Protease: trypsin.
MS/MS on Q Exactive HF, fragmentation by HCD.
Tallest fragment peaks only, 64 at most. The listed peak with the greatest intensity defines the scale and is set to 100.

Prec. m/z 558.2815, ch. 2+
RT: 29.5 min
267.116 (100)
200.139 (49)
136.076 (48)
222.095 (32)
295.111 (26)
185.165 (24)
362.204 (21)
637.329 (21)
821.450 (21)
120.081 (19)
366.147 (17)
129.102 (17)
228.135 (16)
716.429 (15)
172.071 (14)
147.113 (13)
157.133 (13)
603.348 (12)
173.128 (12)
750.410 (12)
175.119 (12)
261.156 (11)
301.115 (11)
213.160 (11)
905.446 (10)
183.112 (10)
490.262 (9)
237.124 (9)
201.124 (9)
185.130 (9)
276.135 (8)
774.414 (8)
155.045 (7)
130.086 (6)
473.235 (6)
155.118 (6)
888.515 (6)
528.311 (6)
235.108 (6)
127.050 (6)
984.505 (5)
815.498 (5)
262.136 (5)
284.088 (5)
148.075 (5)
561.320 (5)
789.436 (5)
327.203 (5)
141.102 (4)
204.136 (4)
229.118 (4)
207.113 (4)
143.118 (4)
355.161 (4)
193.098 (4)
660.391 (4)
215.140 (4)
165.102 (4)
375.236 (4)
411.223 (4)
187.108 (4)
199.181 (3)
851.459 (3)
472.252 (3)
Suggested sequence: MYAIFQTGGK (very high, 99%)
Elemental formula: C51H78N12O14S; Calculated monoisotopic mass: 1114.5481 Da; Matched intensity: 54%; Bond coverage: 9 of 9; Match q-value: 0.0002; Neutral mass: 1114.548 Da
Peak identities:
mz,ion
120.081,imm. F
129.102,y1-H2O
130.086,y1-NH3
136.076,imm. Y
147.113,y1
157.133,int(AI-CO)
185.130,int(AI)
187.108,y2-NH3
204.136,y2
207.113,int(YA-CO)
235.108,int(YA)
237.124,y5-NH3++
261.156,y3
267.116,a2
276.135,int(FQ)
295.111,b2
362.204,y4
366.147,b3
472.252,y5-H2O
473.235,y5-NH3
490.262,y5
637.329,y6
750.410,y7
821.450,y8
984.505,y9
Another precursor seems to contribute: GNEVISVLER (2+, m/z 558.31): b2 172.071, y1 175.119, b3 301.115, y5 603.348, y6 716.429, y7 815.498